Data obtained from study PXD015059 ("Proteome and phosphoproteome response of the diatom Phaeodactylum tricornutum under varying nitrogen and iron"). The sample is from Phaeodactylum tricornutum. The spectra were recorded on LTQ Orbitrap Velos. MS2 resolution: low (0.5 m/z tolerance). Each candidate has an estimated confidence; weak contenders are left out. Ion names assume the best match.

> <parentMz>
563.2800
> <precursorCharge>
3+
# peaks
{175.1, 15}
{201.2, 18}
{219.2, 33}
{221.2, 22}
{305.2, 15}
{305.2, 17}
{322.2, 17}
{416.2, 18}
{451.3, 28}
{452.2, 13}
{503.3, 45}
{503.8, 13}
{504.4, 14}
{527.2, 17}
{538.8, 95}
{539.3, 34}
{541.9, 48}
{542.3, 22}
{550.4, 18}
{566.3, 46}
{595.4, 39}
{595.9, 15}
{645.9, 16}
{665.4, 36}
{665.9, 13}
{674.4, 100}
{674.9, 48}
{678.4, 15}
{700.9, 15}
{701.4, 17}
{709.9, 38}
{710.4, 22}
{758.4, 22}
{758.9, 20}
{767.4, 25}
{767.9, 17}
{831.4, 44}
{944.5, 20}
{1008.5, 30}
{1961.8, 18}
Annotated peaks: none made
Assignment: no peptide assigned